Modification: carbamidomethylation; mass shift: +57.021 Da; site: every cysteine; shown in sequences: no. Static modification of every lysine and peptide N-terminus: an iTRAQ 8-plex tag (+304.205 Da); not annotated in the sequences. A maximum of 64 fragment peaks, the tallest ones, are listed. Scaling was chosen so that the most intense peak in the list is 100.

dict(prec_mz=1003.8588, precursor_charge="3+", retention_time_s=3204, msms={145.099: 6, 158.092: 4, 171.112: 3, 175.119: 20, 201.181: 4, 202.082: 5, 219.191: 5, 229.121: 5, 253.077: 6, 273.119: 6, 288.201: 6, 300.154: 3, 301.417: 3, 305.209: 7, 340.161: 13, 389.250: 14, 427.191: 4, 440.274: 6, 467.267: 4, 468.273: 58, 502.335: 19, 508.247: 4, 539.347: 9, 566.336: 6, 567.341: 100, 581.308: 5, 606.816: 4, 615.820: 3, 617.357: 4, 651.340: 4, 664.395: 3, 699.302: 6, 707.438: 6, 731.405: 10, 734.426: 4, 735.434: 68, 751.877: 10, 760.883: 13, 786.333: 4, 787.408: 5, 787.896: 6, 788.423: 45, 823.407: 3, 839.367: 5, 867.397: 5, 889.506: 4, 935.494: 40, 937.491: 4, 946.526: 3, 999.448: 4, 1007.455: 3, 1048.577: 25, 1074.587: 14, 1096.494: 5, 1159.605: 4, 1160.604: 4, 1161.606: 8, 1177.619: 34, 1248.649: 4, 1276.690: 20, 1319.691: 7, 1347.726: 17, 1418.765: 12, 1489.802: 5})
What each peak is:
- y1, 175.119
- y2, 288.201
- y3, 389.250
- y4, 502.335
- y5, 617.357
- y6, 731.405
- y7, 788.423
- y8, 935.494
- y9, 1048.577
- y10, 1177.619
- y11, 1276.690
- y12, 1347.726
- y13, 1418.765
- y14, 1489.802
- b1, 468.273
- b2, 567.341
- b3, 664.395
- b4, 735.434
- b6, 889.506
- b7, 946.526
- b8, 1074.587
- b9, 1161.606
- b10, 1248.649
- b11, 1319.691
- y1-NH3, 158.092
- y10-H2O, 1159.605
- y10-NH3, 1160.604
- a2, 539.347
- a4, 707.438
- internal AV, 171.112
- internal NS, 202.082
- internal GQS, 273.119
- internal AVE, 300.154
- internal PGGQ, 340.161
- internal PGGQS, 427.191
- internal PAPGGQ, 508.247
ID: YVPAPGGQSSANSAAAVEIFGNDITLR
Confidence in the match: 99%
Elemental formula: C125[13C]7H209N36[15N]O43; Backbone bonds with an ion: 24 of 26; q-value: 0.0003; From protein: Putative basement membrane-specific heparan sulfate proteoglycan core protein isoform X11 (C7M84_005268, A0A3R7SUV3); Location: 91-117; Species: Penaeus vannamei; Observed mass: 3008.555 Da; Order not fixed by the main ion series: P5-G6, N12-S13

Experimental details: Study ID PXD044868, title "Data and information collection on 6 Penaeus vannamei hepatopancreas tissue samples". Species: Penaeus vannamei. The digestion used trypsin. Which instrument? Q Exactive HF.